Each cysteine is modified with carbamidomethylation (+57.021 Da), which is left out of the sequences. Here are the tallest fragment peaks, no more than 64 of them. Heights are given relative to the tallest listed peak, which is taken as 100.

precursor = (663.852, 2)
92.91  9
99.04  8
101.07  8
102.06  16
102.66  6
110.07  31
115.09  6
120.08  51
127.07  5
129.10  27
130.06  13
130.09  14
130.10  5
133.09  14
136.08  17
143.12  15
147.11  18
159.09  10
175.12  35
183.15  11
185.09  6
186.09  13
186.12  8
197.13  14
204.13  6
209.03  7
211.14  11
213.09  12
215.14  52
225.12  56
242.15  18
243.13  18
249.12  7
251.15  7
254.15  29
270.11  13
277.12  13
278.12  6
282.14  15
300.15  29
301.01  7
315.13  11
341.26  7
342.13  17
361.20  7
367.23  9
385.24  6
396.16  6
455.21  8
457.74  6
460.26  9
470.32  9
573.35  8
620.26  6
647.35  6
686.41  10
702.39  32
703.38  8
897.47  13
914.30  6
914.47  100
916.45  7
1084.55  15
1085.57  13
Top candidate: ELGLPDEIVWR
Probability: 99%
Also possible: none
Modifications: none; Elemental formula: C61H95N15O18; Intensity explained: 42%; Protein match: GMP synthase [glutamine-hydrolyzing] (guaA, A0A0K2GB03); Taxon: Nitrospira moscoviensis
Fragment ions: 102.06 a(1); 159.09 immonium W; 175.12 y(1); 215.14 a(2); 225.12 b(2)-H2O; 243.13 b(2); 282.14 b(3)-H2O; 300.15 b(3); 342.13 int(PDE); 361.20 y(2); 455.21 int(LPDE); 457.74 y(7)++; 460.26 y(3); 573.35 y(4); 702.39 y(5); 914.47 y(7)

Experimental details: Material from Nitrospira moscoviensis was analysed. Sample conditions: run type: fraction series; strain: M-1; genome: NZ_CP011801.1; material: cells; medium: NOB mineral salts medium with nitrite; setting: membrane bioreactor, steady state; extract: soluble protein fraction, high pH reversed-phase fractionated; fraction: high pH fraction 8. enzyme=trypsin. Run on Q Exactive.